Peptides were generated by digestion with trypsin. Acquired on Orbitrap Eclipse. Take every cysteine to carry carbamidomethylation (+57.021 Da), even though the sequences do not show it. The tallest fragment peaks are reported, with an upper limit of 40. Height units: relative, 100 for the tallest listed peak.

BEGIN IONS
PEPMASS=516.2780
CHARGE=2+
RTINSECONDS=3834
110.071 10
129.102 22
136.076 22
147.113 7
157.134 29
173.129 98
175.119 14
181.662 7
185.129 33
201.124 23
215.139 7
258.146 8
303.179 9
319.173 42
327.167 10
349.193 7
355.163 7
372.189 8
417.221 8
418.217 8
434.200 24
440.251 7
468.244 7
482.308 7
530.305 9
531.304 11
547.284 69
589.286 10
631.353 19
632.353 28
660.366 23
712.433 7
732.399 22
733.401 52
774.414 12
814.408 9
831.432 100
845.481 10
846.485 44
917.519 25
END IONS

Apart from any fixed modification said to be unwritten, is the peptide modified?
No.

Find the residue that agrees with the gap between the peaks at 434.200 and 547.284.
The observed gap, 113.084, agrees with the residue mass of leucine or isoleucine (L/I), 113.084.

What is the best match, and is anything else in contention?
SLGNIIDGSR (0.99)

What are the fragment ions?
a2 173.129; y1 175.119; b2 201.124; b3 258.146; y3 319.173; b4-NH3 355.163; b4 372.189; y4 434.200; b5-NH3 468.244; y5 547.284; y6 660.366; y7 774.414; y8-NH3 814.408; y8 831.432
Likely interfering peptide: IALTTLNAGR (2+, m/z 515.31): b2 185.129; y3 303.179; y4 417.221; y5 530.305; y6 631.353; y7 732.399; y8 845.481